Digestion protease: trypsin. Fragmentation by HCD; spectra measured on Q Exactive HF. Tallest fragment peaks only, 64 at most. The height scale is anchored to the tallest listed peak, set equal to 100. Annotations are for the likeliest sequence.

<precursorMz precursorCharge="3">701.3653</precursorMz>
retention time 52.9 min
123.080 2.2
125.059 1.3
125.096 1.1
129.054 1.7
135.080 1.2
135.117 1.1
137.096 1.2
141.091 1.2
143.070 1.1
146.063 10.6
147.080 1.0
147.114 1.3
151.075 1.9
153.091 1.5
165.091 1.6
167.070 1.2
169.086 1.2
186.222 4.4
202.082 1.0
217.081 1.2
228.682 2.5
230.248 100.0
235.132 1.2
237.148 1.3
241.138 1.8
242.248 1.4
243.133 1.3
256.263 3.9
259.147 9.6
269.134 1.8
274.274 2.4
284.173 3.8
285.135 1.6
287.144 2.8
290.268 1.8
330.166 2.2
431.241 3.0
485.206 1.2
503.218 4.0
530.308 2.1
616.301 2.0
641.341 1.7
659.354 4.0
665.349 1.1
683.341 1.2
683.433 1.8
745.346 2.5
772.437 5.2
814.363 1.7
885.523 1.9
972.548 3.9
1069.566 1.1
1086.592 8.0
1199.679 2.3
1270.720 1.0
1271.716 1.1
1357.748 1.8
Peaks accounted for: 147.114 (y1 +K) | 284.173 (y2 +H) | 431.241 (y3 +F) | 530.308 (y4 +V) | 659.354 (y5 +E) | 772.437 (y6 +I) | 885.523 (y7 +L) | 972.548 (y8 +S) | 1086.592 (y9 +N) | 1199.679 (y10 +I) | 1270.720 (y11 +A) | 1357.748 (y12 +S) | 287.144 (b2 +[Acetyl]-ML) | 503.218 (b4 +TD) | 616.301 (b5 +L) | 745.346 (b6 +E) | 641.341 (y5-H2O) | 1069.566 (y9-NH3) | 269.134 (b2-H2O) | 485.206 (b4-H2O) | 814.363 (b7-H2O) | 146.063 (a1) | 259.147 (a2) | 330.166 (internal LTD) | 1271.716 (y11 isotope)
Candidate: [Acetyl]-MLTDLESAINSLIEVFHK
Estimated probability: 0.99
PTMs: acetylation on the N-terminus
Elemental formula: C94H152N22O30S
Calculated monoisotopic mass: 2101.0765 Da
Mass error: -1.2 ppm
Cleavages seen: 15 of 17
From protein: Protein S100 (S100A8, C3S7K5)
Position in protein: 1-18